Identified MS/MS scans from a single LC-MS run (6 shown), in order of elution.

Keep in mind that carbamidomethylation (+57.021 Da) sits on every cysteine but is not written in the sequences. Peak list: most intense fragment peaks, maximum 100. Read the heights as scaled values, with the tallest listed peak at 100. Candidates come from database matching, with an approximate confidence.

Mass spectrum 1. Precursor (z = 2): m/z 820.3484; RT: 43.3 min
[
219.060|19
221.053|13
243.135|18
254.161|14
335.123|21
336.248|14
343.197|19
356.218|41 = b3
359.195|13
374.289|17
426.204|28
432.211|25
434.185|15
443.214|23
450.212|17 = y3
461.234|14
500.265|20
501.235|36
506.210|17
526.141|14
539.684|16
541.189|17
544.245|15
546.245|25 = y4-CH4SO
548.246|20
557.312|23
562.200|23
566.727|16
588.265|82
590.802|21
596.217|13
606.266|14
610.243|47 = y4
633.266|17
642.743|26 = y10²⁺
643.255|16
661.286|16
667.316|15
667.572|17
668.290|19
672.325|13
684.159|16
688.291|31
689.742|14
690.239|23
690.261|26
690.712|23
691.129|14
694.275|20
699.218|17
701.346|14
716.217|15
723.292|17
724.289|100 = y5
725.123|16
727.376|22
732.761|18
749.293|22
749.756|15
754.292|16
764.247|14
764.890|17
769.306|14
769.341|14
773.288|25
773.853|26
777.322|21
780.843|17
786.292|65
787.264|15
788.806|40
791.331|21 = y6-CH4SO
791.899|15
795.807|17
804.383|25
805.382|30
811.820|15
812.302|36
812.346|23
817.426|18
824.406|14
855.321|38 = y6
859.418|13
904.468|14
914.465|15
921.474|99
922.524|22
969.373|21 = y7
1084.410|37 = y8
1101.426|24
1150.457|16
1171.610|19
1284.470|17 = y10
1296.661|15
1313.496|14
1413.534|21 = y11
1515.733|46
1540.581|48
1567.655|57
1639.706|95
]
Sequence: LIEAEDNMNCQM[+15.9949]R (prob. 99%)
Mods: oxidation on M12
Calculated mass: 1638.6800 Da
Cleavages seen: 8 of 12

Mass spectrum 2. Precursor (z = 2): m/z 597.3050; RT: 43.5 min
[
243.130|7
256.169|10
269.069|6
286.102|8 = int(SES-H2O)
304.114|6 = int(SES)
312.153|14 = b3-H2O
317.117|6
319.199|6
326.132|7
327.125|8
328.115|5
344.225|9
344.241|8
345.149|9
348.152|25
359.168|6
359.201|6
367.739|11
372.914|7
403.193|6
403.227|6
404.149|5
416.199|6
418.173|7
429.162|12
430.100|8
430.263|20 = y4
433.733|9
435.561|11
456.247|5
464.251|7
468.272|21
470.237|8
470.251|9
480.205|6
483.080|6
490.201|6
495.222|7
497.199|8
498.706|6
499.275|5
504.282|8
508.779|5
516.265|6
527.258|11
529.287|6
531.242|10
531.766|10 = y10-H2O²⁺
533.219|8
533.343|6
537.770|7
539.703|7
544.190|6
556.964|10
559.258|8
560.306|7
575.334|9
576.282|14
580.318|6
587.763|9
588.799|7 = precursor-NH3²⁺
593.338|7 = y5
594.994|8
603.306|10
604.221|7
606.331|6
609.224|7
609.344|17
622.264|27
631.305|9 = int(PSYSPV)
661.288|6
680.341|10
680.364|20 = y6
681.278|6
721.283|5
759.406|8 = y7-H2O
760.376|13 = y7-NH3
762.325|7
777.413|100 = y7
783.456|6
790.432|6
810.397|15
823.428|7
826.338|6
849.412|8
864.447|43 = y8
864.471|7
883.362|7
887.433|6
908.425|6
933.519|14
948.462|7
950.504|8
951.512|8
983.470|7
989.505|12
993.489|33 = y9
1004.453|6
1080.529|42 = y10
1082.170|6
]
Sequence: ISESPSYSPVK (prob. 99%)
Mods: none
Calculated mass: 1192.5976 Da
Cleavages seen: 7 of 10

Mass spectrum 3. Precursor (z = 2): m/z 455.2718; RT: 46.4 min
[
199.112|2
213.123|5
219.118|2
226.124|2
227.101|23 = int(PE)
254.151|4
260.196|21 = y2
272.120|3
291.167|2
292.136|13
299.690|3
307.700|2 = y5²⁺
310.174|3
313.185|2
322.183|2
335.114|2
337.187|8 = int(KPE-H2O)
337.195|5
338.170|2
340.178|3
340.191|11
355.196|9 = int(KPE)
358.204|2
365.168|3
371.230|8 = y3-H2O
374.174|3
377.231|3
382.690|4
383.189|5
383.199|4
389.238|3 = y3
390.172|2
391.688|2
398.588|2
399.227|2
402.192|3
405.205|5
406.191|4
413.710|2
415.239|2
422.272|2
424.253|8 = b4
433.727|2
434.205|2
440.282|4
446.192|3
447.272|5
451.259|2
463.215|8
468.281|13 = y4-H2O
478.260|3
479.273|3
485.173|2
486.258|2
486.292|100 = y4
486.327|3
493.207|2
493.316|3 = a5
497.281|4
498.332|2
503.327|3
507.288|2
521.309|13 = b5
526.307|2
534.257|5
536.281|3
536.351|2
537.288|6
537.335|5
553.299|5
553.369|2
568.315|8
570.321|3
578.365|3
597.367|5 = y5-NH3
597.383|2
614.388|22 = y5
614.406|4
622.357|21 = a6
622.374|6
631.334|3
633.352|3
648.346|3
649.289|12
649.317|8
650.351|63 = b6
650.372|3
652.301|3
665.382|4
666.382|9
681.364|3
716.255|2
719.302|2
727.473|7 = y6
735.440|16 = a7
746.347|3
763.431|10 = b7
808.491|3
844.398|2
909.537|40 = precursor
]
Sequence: [-17.0265]-QALKPEIK (prob. 99%)
Mods: cyclisation to pyroglutamate on the N-terminus
Calculated mass: 908.5331 Da
Cleavages seen: 6 of 7
Another precursor seems to contribute: YPWGDGSK/2 at m/z 455.21, with y3 = 291.17, y4 = 406.19, y5 = 463.22, y7 = 746.35

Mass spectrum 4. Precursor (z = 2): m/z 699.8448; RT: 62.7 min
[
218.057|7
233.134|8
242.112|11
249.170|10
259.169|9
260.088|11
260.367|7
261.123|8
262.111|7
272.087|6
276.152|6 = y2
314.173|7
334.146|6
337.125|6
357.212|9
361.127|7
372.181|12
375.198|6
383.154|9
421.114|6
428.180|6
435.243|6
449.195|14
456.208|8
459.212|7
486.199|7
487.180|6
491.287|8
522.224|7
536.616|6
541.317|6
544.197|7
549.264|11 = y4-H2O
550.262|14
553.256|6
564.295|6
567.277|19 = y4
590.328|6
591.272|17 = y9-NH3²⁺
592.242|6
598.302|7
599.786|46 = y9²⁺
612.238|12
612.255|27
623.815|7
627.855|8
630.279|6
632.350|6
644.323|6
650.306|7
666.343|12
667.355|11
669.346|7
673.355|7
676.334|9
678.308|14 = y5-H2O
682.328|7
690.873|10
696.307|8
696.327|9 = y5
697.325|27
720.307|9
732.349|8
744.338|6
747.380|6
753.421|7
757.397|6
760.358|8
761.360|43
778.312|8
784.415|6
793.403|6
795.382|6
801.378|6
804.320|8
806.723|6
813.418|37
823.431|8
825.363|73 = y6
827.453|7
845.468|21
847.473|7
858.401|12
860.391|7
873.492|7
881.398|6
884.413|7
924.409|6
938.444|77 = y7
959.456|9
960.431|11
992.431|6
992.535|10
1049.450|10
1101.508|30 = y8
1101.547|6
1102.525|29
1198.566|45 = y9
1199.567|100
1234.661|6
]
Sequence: SLPYLEEQYEK (prob. 99%)
Mods: none
Calculated mass: 1397.6715 Da
Cleavages seen: 7 of 10

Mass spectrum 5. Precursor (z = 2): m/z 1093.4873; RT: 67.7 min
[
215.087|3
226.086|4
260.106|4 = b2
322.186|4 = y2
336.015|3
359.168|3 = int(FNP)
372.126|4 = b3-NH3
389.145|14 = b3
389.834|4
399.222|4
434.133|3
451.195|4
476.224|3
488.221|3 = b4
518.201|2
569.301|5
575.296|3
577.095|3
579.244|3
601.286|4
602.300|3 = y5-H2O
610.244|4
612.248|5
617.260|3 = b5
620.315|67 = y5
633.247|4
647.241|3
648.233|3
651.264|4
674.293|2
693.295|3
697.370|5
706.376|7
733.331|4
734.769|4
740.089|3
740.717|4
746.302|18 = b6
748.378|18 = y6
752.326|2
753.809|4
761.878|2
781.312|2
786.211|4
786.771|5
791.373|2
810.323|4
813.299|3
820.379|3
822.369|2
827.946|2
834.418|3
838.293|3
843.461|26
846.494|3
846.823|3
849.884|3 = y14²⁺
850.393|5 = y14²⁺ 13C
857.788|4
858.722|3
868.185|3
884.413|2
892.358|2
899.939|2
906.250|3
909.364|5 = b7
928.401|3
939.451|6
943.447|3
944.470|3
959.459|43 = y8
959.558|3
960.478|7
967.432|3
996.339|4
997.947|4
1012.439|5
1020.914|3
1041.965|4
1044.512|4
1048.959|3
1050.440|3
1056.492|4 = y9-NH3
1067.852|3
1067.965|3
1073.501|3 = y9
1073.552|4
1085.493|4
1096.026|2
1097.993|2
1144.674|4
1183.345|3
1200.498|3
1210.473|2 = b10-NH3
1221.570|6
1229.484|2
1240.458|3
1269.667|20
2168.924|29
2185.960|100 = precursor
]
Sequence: MQEVEEYGFNPNQPSNFR (prob. 99%)
Mods: none
Calculated mass: 2184.9535 Da
Cleavages seen: 11 of 17

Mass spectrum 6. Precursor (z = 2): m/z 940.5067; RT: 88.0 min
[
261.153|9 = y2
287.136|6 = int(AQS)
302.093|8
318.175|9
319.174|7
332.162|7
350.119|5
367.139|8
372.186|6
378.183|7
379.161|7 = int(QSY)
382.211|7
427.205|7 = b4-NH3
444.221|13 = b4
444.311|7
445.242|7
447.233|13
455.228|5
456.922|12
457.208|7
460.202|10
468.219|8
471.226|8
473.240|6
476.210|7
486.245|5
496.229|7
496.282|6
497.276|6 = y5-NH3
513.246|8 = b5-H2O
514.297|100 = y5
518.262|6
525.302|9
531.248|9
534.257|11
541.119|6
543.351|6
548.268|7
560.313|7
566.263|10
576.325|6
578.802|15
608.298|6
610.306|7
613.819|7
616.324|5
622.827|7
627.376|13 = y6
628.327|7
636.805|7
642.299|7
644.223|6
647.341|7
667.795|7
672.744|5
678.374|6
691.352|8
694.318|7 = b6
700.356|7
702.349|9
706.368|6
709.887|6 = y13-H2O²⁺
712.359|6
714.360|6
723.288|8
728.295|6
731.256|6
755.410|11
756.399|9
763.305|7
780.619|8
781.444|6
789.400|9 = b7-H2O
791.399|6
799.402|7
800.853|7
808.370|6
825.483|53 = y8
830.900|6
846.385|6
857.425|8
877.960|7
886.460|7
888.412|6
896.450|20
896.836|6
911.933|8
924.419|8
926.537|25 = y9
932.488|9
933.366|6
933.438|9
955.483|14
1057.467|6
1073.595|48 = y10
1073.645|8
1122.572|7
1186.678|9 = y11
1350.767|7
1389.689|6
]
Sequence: MIAQSYIFTPTLPGVNK (prob. 99%)
Mods: none
Calculated mass: 1878.9914 Da
Cleavages seen: 8 of 16

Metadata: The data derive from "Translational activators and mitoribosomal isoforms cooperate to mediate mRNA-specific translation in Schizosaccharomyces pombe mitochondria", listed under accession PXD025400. This one is from Schizosaccharomyces pombe 927. Sample details: material: mitochondria; extract: anti-cMyc immunoprecipitate. Cleaved with trypsin. Analysis was carried out on timsTOF Pro.